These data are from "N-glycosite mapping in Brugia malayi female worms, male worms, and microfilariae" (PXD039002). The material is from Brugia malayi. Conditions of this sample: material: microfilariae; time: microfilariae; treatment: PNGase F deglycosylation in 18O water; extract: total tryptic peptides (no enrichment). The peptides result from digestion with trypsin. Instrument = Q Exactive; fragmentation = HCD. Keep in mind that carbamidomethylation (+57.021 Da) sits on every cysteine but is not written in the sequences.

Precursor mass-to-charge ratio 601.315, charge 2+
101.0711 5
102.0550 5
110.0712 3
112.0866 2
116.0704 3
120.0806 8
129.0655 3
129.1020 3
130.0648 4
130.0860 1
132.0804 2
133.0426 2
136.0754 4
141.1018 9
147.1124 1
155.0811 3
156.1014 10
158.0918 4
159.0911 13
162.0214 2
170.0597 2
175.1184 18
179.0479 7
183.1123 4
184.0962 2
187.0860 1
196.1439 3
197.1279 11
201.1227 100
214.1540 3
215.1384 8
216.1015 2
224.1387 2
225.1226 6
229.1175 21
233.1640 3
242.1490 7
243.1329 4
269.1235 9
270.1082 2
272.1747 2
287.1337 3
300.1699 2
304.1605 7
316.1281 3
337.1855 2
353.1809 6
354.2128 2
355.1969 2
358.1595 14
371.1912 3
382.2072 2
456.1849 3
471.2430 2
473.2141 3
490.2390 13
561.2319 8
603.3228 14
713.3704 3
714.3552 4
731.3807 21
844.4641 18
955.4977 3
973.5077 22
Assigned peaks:
| m/z | ion |
|---|---|
| 175.12 | y1 |
| 304.16 | y2 |
| 490.24 | y3 |
| 603.32 | y4 |
| 731.38 | y5 |
| 844.46 | y6 |
| 973.51 | y7 |
| 229.12 | b2 |
| 358.16 | b3 |
| 471.24 | b4 |
| 158.09 | y1-NH3 |
| 287.13 | y2-NH3 |
| 473.21 | y3-NH3 |
| 713.37 | y5-H2O |
| 714.36 | y5-NH3 |
| 955.50 | y7-H2O |
| 201.12 | a2 |
| 214.15 | internal-IQ-CO |
| 215.14 | internal-IE-CO |
| 225.12 | internal-IE-H2O |
| 242.15 | internal-IQ |
| 243.13 | internal-IE |
| 272.17 | internal-LW-CO |
| 300.17 | internal-LW |
| 316.13 | internal-WE |
| 353.18 | internal-EIQ-H2O |
| 371.19 | internal-EIQ |
| 101.07 | immonium Q |
| 102.06 | immonium E |
| 112.09 | immonium R-NH3 |
| 159.09 | immonium W |
First choice: DIEIQLWER
Chance of being right: 0.99
Elemental formula: C54H84N14O17 | Theoretical neutral mass: 1200.6139 Da | Backbone bonds with an ion: 7 of 8 | Observed mass: 1200.615 Da | Order not shown by the fragments: D1-I2